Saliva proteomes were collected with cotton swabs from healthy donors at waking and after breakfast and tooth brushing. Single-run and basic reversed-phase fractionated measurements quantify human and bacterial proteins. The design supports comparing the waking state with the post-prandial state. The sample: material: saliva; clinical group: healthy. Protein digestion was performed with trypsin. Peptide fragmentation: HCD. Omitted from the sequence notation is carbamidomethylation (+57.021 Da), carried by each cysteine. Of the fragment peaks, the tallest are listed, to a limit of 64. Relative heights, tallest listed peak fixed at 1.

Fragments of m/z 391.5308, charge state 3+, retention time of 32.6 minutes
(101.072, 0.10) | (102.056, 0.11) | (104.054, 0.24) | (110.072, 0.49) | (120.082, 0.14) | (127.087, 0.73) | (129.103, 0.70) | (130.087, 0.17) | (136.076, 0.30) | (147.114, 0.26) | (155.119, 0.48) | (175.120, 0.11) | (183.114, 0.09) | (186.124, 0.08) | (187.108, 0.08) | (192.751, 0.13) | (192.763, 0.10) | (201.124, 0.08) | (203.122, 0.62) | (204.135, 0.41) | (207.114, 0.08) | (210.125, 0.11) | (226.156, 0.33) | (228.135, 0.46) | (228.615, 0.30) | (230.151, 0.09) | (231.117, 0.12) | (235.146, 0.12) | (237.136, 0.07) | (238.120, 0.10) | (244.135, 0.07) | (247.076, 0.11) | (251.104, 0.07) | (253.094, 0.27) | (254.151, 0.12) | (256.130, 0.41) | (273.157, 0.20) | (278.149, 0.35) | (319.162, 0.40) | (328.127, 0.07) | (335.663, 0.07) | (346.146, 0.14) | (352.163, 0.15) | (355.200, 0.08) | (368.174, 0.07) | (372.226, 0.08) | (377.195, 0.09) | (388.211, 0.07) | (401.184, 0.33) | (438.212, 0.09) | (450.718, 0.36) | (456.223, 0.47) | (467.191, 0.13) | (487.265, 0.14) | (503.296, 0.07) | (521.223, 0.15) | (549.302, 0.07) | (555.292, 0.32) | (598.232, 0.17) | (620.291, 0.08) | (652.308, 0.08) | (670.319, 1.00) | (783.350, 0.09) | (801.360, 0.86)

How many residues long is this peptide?
It has 10 residues.

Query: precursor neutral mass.
A neutral mass of 1171.571 Da follows from (m/z − 1.00728) × 3.

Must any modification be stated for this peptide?
Yes. Modification(s): carbamylation on the N-terminus.

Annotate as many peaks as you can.
147.11  y1+
204.14  y2+
319.16  y3+
456.22  y4+
228.62  y4++
555.29  y5+
278.15  y5++
670.32  y6+
335.66  y6++
801.36  y7+
401.18  y7++
450.72  y8++
273.16  b2+
372.23  b3+
129.10  y1-H2O+
130.09  y1-NH3+
186.12  y2-H2O+
187.11  y2-NH3+
438.21  y4-H2O+
652.31  y6-H2O+
783.35  y7-H2O+
256.13  b2-NH3+
355.20  b3-NH3+
203.12  internal VM-CO
231.12  internal VM
237.14  internal VH
247.08  internal MD
253.09  internal HD
346.15  internal VMD
352.16  internal DVH
467.19  internal DVHD
104.05  imm M
110.07  imm H

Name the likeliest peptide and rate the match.
[Carbamyl]-TKVMDVHDGK
P(correct): 99%

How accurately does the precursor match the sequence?
The deviation from the calculated m/z of 391.5291 is +4.3 ppm.

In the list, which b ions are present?
b2 and b3.